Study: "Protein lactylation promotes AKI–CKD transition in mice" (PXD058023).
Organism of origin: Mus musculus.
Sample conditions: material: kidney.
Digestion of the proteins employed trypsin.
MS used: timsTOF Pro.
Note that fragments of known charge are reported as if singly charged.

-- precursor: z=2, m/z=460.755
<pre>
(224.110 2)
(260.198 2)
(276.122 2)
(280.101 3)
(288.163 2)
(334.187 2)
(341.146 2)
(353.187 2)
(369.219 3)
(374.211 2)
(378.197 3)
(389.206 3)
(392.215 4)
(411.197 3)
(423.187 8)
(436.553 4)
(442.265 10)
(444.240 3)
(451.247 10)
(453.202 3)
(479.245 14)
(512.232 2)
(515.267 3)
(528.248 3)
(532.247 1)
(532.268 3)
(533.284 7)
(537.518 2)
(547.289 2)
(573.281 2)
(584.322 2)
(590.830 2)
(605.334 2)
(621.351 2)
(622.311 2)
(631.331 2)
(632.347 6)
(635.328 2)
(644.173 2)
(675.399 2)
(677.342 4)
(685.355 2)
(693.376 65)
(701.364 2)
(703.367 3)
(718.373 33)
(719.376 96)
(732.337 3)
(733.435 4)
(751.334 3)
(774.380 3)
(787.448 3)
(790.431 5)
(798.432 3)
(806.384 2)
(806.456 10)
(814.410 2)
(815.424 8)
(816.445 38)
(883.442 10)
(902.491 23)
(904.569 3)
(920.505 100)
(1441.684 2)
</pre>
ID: NLK(+86.04)SASSK
ID confidence: 0.90
Modified residues: hydroxyisobutyrylation on K3
Molecular formula: C38H69N11O15
Calculated monoisotopic mass: 919.4975 Da
Matched intensity: 36%
Bond coverage: 4 of 7
Source protein: Cytosol aminopeptidase (Lap3, Q9CPY7)
Species: Mus musculus
Order not fixed by the main ion series: A5-K8
Interpreted peaks:
<pre>
(224.110 2) "n/a"
(260.198 2) "n/a"
(276.122 2) "n/a"
(280.101 3) "n/a"
(288.163 2) "n/a"
(334.187 2) "n/a"
(341.146 2) "n/a"
(353.187 2) "n/a"
(369.219 3) "n/a"
(374.211 2) "n/a"
(378.197 3) "n/a"
(389.206 3) "n/a"
(392.215 4) "y4"
(411.197 3) "n/a"
(423.187 8) "n/a"
(436.553 4) "n/a"
(442.265 10) "b3"
(444.240 3) "n/a"
(451.247 10) "n/a"
(453.202 3) "n/a"
(479.245 14) "y5"
(512.232 2) "n/a"
(515.267 3) "n/a"
(528.248 3) "n/a"
(532.247 1) "n/a"
(532.268 3) "n/a"
(533.284 7) "n/a"
(537.518 2) "n/a"
(547.289 2) "n/a"
(573.281 2) "n/a"
(584.322 2) "n/a"
(590.830 2) "n/a"
(605.334 2) "n/a"
(621.351 2) "n/a"
(622.311 2) "n/a"
(631.331 2) "n/a"
(632.347 6) "n/a"
(635.328 2) "n/a"
(644.173 2) "n/a"
(675.399 2) "n/a"
(677.342 4) "n/a"
(685.355 2) "n/a"
(693.376 65) "y6"
(701.364 2) "n/a"
(703.367 3) "n/a"
(718.373 33) "n/a"
(719.376 96) "n/a"
(732.337 3) "n/a"
(733.435 4) "n/a"
(751.334 3) "n/a"
(774.380 3) "n/a"
(787.448 3) "n/a"
(790.431 5) "n/a"
(798.432 3) "n/a"
(806.384 2) "n/a"
(806.456 10) "y7"
(814.410 2) "n/a"
(815.424 8) "n/a"
(816.445 38) "n/a"
(883.442 10) "n/a"
(902.491 23) "n/a"
(904.569 3) "n/a"
(920.505 100) "parent"
(1441.684 2) "n/a"
</pre>